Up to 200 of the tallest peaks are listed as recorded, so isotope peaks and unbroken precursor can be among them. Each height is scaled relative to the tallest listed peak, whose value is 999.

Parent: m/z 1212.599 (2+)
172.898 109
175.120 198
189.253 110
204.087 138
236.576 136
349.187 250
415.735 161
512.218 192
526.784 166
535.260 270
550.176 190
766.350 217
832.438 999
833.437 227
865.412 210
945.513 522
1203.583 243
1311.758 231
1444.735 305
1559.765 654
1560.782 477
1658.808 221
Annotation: 175.120 y1 +R, 349.187 y3 +SS, 535.260 y4 +W, 832.438 y7 +PSL, 945.513 y8 +L, 1203.583 y10 +EE, 1444.735 y12 +LQ, 1559.765 y13 +D, 1658.808 y14 +V, 766.350 b6, 865.412 b7 +V, 833.437 y7 isotope, 1560.782 y13 isotope
Rank 1: VFEEFNVDLQEELPSLWSSR 90%
Modified residues: none; Molecular formula: C110H162N26O36; Neutral mass: 2423.183 Da; Residues whose order the peaks leave open: V1-N6, L9-Q10, P14-L16

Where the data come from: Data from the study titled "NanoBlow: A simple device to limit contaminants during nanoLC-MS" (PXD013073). The origin of the sample is Mus musculus. Whole mouse brain lysed in SDC, reduced/alkylated, trypsin digested, HLB-SPE cleanup; Easy-nLC 1000 with 7 cm C18-AQ column, 12 or 120 min gradients, Q Exactive positive mode, top-15 DDA HCD. Sample conditions: material: brain tryptic digest; dose: 100 ng peptide injected. Digested with trypsin. Mass spectrometer Q Exactive, fragmentation HCD.